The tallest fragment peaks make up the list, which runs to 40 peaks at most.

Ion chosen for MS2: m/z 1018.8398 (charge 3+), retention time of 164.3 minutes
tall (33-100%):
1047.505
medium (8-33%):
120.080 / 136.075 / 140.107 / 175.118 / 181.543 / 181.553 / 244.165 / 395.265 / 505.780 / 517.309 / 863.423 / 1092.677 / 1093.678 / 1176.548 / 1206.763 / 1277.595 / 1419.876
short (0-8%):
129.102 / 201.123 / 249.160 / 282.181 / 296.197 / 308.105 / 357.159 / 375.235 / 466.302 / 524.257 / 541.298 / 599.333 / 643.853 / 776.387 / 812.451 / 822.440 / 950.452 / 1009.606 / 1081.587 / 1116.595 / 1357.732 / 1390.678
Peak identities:
mz,ion
175.12,y1
375.24,y3
517.31,y5
776.39,y8
863.42,y9
950.45,y10
1047.51,y11
524.26,y11(2+)
1176.55,y12
1277.60,y13
1390.68,y14
1116.60,b10
643.85,b12(2+)
1357.73,b13
541.30,b4-NH3
812.45,b7-NH3
599.33,b11-H2O(2+)
249.16,a2
201.12,int. TV
282.18,int. PK(prop)
308.11,int. FC(cam)
395.27,int. LPK(prop)
466.30,int. PK(prop)LA
120.08,Imm-F
136.08,Imm-Y
Peptide: YLPK(prop)LASGETVAAFC(cam)LTEPSSGSDAASIR
Estimated confidence: unlikely

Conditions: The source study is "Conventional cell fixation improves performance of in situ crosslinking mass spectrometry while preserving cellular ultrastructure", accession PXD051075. The study's record names Escherichia coli and Homo sapiens. Sample details: strain: A549; material: cells; treatment: no fixation; dose: 1 mM labeling reagent; time: 30 min labeling; medium: Ham's F-12K with 10% FBS. Protein cleavage by trypsin. For these measurements the instrument was Orbitrap Eclipse and fragmentation was done by HCD.